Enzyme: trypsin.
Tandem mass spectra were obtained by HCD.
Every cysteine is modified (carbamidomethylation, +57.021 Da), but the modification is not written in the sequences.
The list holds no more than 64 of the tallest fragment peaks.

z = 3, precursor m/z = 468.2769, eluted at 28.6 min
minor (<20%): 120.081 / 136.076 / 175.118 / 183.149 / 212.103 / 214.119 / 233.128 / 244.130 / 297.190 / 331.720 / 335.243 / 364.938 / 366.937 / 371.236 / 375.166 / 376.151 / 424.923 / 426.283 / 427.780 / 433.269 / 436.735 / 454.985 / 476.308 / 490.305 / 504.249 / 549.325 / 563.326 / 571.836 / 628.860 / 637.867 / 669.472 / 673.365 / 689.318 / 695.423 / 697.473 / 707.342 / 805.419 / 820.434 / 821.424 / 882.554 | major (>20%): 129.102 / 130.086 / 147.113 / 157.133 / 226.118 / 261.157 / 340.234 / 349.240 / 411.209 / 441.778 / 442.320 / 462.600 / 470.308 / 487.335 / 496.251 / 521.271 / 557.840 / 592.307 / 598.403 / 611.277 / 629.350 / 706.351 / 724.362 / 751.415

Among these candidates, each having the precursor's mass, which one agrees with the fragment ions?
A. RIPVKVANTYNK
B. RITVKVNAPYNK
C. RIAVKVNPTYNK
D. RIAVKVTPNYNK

B = RITVKVNAPYNK.

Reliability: 0.99
Marked peaks:
129.10,y1-H2O
521.27,y4
598.40,b5
470.31,b4
706.35,y6
340.23,b6-H2O++
592.31,y5
462.60,precursor-NH3+++
349.24,b6++
147.11,y1
130.09,y1-NH3
441.78,b8++
261.16,y2
136.08,imm(Y)
371.24,b3
375.17,int. PYN
805.42,y7
882.55,b8
571.84,b10++
689.32,y6-NH3
697.47,b6
490.31,b9++
244.13,y2-NH3
504.25,y4-NH3
628.86,b11++
563.33,b10-NH3++
214.12,int. VN
433.27,b8-NH3++
669.47,a6